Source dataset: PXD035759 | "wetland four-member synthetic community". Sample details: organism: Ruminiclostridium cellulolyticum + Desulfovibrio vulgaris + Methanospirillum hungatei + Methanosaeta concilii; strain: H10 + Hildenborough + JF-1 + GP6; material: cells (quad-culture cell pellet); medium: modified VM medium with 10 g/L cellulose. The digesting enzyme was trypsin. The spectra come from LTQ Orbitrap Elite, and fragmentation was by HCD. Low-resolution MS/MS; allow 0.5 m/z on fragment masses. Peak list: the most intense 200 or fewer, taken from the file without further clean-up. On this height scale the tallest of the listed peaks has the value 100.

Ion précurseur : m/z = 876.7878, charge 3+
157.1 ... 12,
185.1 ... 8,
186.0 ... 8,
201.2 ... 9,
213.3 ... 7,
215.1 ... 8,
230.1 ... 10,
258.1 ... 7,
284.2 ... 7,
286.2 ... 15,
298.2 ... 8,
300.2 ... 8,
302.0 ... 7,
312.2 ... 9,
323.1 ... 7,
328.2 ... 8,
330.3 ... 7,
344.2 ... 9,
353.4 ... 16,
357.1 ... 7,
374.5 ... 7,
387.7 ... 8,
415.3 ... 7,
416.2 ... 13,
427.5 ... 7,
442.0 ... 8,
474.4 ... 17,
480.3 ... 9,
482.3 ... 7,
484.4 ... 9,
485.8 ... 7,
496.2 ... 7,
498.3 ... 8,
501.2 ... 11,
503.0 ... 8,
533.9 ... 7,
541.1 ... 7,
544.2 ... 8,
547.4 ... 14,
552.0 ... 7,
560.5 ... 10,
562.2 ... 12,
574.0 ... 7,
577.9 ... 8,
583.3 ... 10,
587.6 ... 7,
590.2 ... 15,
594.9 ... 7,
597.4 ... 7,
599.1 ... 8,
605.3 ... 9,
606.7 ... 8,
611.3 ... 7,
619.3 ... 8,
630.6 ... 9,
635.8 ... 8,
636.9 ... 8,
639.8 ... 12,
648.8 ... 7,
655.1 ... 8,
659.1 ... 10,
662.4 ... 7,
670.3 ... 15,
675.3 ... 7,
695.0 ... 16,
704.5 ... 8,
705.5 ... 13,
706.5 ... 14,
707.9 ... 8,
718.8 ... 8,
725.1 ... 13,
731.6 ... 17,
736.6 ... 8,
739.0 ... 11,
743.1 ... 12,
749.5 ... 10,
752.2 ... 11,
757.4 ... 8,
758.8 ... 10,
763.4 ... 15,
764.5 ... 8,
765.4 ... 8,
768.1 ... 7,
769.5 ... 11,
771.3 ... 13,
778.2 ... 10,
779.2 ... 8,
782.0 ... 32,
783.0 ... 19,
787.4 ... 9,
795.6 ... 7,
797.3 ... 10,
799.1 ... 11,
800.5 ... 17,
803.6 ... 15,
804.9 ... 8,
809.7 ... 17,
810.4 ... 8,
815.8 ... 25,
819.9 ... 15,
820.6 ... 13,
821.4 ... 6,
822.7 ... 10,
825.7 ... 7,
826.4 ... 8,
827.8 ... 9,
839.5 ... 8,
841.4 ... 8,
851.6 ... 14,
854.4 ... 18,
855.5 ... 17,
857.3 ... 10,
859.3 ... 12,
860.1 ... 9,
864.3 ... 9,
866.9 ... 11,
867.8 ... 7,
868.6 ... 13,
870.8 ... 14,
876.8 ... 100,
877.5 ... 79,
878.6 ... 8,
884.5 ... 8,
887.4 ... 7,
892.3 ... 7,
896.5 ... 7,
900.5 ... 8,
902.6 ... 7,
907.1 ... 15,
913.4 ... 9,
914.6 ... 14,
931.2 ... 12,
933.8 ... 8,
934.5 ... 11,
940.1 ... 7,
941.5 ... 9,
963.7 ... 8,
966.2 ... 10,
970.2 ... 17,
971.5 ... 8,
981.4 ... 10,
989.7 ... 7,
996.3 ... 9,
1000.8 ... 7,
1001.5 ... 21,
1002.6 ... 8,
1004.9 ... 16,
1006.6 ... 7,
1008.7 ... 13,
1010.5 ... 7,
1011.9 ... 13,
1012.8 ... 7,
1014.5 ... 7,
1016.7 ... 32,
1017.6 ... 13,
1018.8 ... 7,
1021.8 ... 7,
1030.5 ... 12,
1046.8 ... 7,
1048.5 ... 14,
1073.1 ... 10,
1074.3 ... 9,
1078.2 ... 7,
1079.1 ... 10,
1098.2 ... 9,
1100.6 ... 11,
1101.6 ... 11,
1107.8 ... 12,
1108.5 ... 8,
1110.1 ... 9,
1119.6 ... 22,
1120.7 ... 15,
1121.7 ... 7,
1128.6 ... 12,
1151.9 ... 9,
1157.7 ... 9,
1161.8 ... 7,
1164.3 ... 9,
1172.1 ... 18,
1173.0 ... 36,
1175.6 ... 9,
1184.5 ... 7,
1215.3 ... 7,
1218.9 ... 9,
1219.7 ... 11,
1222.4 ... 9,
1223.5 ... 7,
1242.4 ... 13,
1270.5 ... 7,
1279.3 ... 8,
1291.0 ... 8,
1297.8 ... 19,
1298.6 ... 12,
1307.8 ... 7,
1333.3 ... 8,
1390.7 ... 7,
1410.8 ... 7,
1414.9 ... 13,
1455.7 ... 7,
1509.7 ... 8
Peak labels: 185.1 b2; 286.2 b3; 416.2 y3; 484.4 b5; 597.4 b6; 695.0 y13++; 705.5 y6; 769.5 b8; 782.0 y22+++; 815.8 y23+++; 820.6 y7; 933.8 y8; 1004.9 y9; 1016.7 y19++; 1073.1 y20++; 1119.6 y10; 1120.7 y10 isotope; 1172.1 y22++; 1218.9 y11; 1297.8 b13; 1298.6 b13 isotope; 1410.8 b14; 1509.7 b15
Peptide call: SPTPTIGDINEDGLVDALDFAALKR (prob. 0.99)
Mods: none
Molecular formula: C115H186N30O40
Precursor mass error: -1.0 ppm
Matched intensity: 15%
Backbone bonds with an ion: 14 of 24
Taxon: Ruminiclostridium cellulolyticum
Observed mass: 2627.342 Da
Peptide ends: one end was not made by the enzyme
Stretches of unproven order: S1-P2, P4-T5, G7-D8, I9-D12, F20-A22, L23-R25